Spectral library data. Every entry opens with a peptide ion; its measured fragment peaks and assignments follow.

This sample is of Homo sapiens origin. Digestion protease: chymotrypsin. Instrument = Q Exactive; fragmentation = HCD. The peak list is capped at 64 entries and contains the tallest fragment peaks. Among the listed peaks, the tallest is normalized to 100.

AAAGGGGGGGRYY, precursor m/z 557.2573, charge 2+
120.081 3
129.066 11 int. AG
129.102 13
136.076 11 Y immonium
141.066 3
143.081 78 b2
155.081 5
165.054 3
169.097 17
172.072 6 int. GGG
182.081 11 y1
186.087 9 int. AGG
200.103 10 int. AAG
212.104 4
214.118 16 b3
215.115 3
226.118 6
228.098 5
229.093 6 int. GGGG
229.129 4
243.109 6 int. AGGG
243.145 5 a4
255.108 4
257.125 10 int. AAGG
269.124 4
271.139 6 b4
272.135 3
279.134 8
283.139 6
286.114 3
300.131 3
300.166 3 a5
314.146 5
328.161 3 b5
336.658 4 y6 2+
340.160 3
345.142 4 y2
365.169 8 y7 2+
385.182 3 b6
393.680 7 y8 2+
413.184 5
422.190 5 y9 2+
441.697 7
450.701 8 y10 2+
455.691 3
477.213 9
483.507 3
486.219 7 y11 2+
491.210 3
512.261 3
526.731 4
548.253 5 p-H2O 2+
553.029 5
553.279 7
553.532 6
615.287 22 y5
627.292 3
672.309 32 y6
695.380 4
729.331 46 y7
786.352 46 y8
843.373 59 y9
900.395 100 y10
971.431 40 y11
Assignment confidence: very strong

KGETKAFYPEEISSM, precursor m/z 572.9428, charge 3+
120.081 13 F immonium
129.066 3
129.102 18
132.102 5
133.032 20
136.076 12 Y immonium
143.082 7
147.076 5 int. SS-CO
150.058 100 y1
157.060 5 int. SS-H2O
175.071 11 int. SS
183.113 4 int. IS-H2O
189.087 4
191.085 7
197.128 3
199.108 11 int. PE-CO
201.123 5 int. IS
219.080 10 y2-H2O
227.102 27 int. PE
237.090 65 y2
288.101 19
306.111 6 y3-H2O
324.122 7 y3
356.145 39 int. PEE
439.729 7
441.237 7
448.241 11
449.244 13
457.245 6
458.251 72
463.242 5 b8 2+
469.229 13 int. PEEI
485.744 4
511.768 4 b9 2+
519.209 4 int. YPEE
544.312 5 b5
556.262 5 int. PEEIS
559.276 5
562.292 4
576.289 16 b10 2+
618.304 4
626.814 18
631.806 9 b11-H2O 2+
632.300 10 b11-NH3 2+
640.811 61 b11 2+
683.356 10
684.325 4
697.352 14 b12 2+
698.397 5
726.382 4
726.875 4
731.863 8 b13-H2O 2+
740.868 4 b13 2+
762.411 6 b7
812.439 4
895.473 8
913.483 9
925.477 27 b8
994.499 4
1012.519 9
1038.560 4
1151.575 5 b10
1152.554 4
1280.613 12 b11
Assignment confidence: very strong